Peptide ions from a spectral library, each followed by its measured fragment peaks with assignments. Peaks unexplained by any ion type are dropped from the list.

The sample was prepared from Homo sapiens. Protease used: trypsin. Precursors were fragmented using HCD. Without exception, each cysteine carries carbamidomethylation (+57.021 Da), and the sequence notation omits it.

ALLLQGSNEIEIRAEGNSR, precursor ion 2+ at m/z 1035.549
157.13  19% [a2]
175.12  33% [y1]
185.13  68% [b2]
199.18  8% [int(LL-CO)]
227.18  11% [int(LL)]
242.15  10% [int(LQ)]
262.15  9% [y2]
298.21  100% [b3]
355.23  7% [int(LLQ)]
359.17  7% [y3-NH3]
383.30  7% [a4]
411.30  18% [b4]
433.22  61% [y4]
539.35  7% [b5]
562.25  10% [y5]
572.81  18% [y10(2+)]
633.29  32% [y6]
737.87  7% [y13(2+)]
766.37  12% [y14(2+)]
772.37  17% [y7-NH3]
830.40  10% [y15(2+)]
885.45  16% [y8-NH3]
886.95  17% [y16(2+)]
902.48  34% [y8]
926.49  10% [b9]
943.49  9% [y17(2+)]
943.99  12% [y17(2+) isotope]
1014.50  25% [y9-NH3]
1026.55  36% [p-H2O(2+)]
1027.04  91% [p-NH3(2+)]
1127.59  12% [y10-NH3]
1144.61  9% [y10]
1256.63  7% [y11-NH3]
1370.67  10% [y12-NH3]
1437.81  9% [b13]
1457.69  10% [y13-NH3]
1514.72  44% [y14-NH3]
1531.74  8% [y14]
1637.90  18% [b15]
1642.78  25% [y15-NH3]
Confidence in the match: 0.99

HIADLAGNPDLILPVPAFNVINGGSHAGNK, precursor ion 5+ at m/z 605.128
110.07  7% [H immonium]
120.08  7% [F immonium]
141.10  10% [int(PA-CO)]
169.10  23% [int(PA)]
169.13  20% [int(PV-CO)]
172.07  8% [int(GN)]
197.13  9% [int(PV)]
213.09  22% [int(PD)]
251.15  8% [b2]
262.12  12% [int(FN)]
311.17  4% [b6(2+)]
316.17  8% [int(PAF)]
318.18  10% [y3]
326.17  13% [int(PDL)]
361.19  8% [int(FNV)]
364.18  4% [y8(2+)]
389.22  7% [y4]
421.20  8% [y9(2+)]
430.21  22% [int(PAFN)]
437.21  10% [b4]
439.26  11% [int(PDLI)]
477.74  10% [y10(2+)]
494.23  13% [b10-NH3(2+)]
494.92  45% [y15(3+)]
502.74  15% [b10(2+)]
526.28  8% [y5]
529.28  36% [int(PAFNV)]
550.30  29% [b5]
550.77  20% [b11-NH3(2+)]
552.34  16% [int(PDLIL)]
559.29  21% [b11(2+)]
584.30  10% [y12(2+)]
607.32  18% [b12-NH3(2+)]
615.83  15% [b12(2+)]
621.34  23% [b6]
642.37  7% [int(PAFNVI)]
657.83  16% [y13(2+)]
663.86  11% [b13-NH3(2+)]
678.36  21% [b7]
693.35  12% [y14(2+)]
727.35  22% [y8]
733.36  21% [y15-NH3(2+)]
741.88  100% [y15(2+)]
792.40  42% [b8]
824.37  9% [y9-NH3]
839.94  16% [y17(2+)]
841.40  54% [y9]
937.46  4% [y10-NH3]
954.48  42% [y10]
1004.48  28% [b10]
1053.54  9% [y11]
1100.54  8% [b11-NH3]
1117.56  28% [b11]
1167.59  10% [y12]
1230.65  20% [b12]
1343.74  8% [b13]
Confidence in the match: 0.99